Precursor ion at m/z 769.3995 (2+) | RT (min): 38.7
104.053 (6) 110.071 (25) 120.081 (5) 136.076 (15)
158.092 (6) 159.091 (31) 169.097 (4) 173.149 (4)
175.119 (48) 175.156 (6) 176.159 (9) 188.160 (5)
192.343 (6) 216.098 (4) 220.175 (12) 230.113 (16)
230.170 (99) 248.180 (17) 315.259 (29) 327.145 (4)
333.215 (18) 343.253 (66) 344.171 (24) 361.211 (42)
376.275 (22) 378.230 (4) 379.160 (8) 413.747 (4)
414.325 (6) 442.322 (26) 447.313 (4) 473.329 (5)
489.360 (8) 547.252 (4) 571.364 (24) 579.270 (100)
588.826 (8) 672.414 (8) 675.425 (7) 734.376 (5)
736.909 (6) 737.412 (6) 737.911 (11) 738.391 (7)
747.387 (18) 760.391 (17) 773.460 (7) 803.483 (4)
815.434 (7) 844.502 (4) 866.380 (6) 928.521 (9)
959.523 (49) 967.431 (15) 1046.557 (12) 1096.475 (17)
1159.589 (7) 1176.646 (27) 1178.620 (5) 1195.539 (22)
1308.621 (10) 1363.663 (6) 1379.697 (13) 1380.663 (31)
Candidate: [TMT6plex]-LVETTADSMWR
Estimated probability: 99%
Monoisotopic mass: 1536.7809 Da; Error: +2.3 ppm; Cleavages seen: 9 of 10; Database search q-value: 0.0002; Neutral mass: 1536.784 Da
Explained peaks: 175.119 y1, 579.270 y4, 866.380 y7, 967.431 y8, 1096.475 y9, 1195.539 y10, 343.253 b1, 442.322 b2, 571.364 b3, 672.414 b4, 773.460 b5, 844.502 b6, 959.523 b7, 1046.557 b8, 1363.663 b10, 158.092 y1-NH3, 344.171 y2-NH3, 1159.589 b9-H2O, 315.259 a1, 414.325 a2, 760.391 p-H2O++, 104.053 imm. M, 159.091 imm. W, 230.170 cleaved tag

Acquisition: Organism: Oceanidesulfovibrio marinus. Conditions of this sample: run type: fraction series; strain: CS1; material: cells. The proteins were cleaved with trypsin. Run on Q Exactive Plus, fragmented with HCD.